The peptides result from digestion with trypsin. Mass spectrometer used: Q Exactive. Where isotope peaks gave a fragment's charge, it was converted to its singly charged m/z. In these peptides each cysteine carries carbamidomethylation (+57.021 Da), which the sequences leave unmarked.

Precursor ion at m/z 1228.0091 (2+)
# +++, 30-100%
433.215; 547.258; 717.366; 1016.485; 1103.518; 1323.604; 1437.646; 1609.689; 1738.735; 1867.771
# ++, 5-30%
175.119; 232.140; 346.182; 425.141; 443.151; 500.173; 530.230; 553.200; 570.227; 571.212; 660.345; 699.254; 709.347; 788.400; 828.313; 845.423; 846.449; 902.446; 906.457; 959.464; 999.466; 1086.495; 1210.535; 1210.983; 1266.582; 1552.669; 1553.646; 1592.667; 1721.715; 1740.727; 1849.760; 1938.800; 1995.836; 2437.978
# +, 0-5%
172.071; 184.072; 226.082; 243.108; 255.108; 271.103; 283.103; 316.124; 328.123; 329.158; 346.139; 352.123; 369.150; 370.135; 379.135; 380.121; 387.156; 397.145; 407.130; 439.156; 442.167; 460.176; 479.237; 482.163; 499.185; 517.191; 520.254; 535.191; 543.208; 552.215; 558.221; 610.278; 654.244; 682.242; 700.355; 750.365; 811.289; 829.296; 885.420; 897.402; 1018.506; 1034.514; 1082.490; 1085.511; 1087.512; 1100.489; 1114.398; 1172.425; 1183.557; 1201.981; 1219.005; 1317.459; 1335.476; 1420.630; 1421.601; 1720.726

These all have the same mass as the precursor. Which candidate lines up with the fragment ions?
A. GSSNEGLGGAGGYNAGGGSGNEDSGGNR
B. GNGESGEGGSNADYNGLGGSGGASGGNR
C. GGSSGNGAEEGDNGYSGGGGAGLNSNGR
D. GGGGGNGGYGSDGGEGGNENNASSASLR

Option: C; peptide: GGSSGNGAEEGDNGYSGGGGAGLNSNGR.

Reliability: 99%
Matched peaks:
175.119  y1
232.140  y2
346.182  y3
433.215  y4
547.258  y5
660.345  y6
717.366  y7
788.400  y8
845.423  y9
902.446  y10
959.464  y11
1016.485  y12
1103.518  y13
1266.582  y14
1323.604  y15
1437.646  y16
1552.669  y17
1609.689  y18
1738.735  y19
1867.771  y20
1938.800  y21
1995.836  y22
346.139  b5
460.176  b6
329.158  y3-17
530.230  y5-17
885.420  y10-17
999.466  y12-17
1085.511  y13-18
1086.495  y13-17
1420.630  y16-17
1592.667  y18-17
1720.726  y19-18
1721.715  y19-17
1849.760  y20-18
184.072  b3-18
271.103  b4-18
328.123  b5-18
442.167  b6-18
443.151  b6-17
499.185  b7-18
500.173  b7-17
570.227  b8-18
571.212  b8-17
828.313  b10-18
829.296  b10-17
1114.398  b13-18
1335.476  b15-17
1219.005  p-18(2+)
172.071  int. GN
243.108  int. NGA
316.124  int. NSN